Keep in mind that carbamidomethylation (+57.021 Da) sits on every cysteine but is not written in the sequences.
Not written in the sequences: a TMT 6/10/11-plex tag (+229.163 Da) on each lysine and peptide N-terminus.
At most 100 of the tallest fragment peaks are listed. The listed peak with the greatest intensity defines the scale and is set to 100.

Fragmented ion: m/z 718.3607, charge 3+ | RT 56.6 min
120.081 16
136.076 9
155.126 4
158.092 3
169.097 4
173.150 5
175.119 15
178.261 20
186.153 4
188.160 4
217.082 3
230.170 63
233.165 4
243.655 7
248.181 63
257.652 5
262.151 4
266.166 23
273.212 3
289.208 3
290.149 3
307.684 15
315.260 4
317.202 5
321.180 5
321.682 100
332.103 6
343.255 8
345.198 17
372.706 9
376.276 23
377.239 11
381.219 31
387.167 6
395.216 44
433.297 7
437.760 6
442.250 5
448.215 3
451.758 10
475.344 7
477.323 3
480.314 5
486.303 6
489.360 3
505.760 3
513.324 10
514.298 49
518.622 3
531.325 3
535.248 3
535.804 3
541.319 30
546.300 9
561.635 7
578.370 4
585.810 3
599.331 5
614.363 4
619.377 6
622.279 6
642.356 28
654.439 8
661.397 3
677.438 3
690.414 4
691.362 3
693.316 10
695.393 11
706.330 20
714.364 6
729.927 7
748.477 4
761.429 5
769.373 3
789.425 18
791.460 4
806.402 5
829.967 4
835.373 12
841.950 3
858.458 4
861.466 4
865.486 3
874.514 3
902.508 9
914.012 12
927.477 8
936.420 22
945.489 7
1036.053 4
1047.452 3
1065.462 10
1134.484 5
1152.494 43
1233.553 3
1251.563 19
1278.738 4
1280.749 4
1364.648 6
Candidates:
1. FHQFLVSETECGNISR (99%)
Mass error: +1.3 ppm
Source protein: tRNA (cytosine(34)-C(5))-methyltransferase (Nsun2, A0A8C2LF44)
Protein positions: 143-158
Organism: Cricetulus griseus
Neutral mass: 2152.060 Da
Order not fixed by the main ion series: G12-I14
Fragment annotation:
* 175.119 = y1
* 262.151 = y2
* 546.300 = y5
* 706.330 = y6
* 835.373 = y7
* 936.420 = y8
* 1065.462 = y9
* 1152.494 = y10
* 1251.563 = y11
* 1364.648 = y12
* 377.239 = b1
* 514.298 = b2
* 257.652 = b2(2+)
* 642.356 = b3
* 321.682 = b3(2+)
* 789.425 = b4
* 395.216 = b4(2+)
* 902.508 = b5
* 451.758 = b5(2+)
* 158.092 = y1-NH3
* 1047.452 = y9-H2O
* 1134.484 = y10-H2O
* 1233.553 = y11-H2O
* 535.804 = b7-H2O(2+)
* 486.303 = a2
* 614.363 = a3
* 761.429 = a4
* 874.514 = a5
* 217.082 = int(SE)
* 332.103 = int(CGN)
* 120.081 = Imm-F
* 230.170 = tag ion

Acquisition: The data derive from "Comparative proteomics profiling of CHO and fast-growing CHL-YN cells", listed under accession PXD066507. The sample originates from Cricetulus griseus. The sample: tmt channels: CHO-K1-IgG cells, CHL-YN-IgG cells, lung tissue (triplicates); fraction: 12. Proteolysis was carried out with trypsin. The mass spectrometer used was Orbitrap Fusion Lumos, with HCD as the fragmentation method.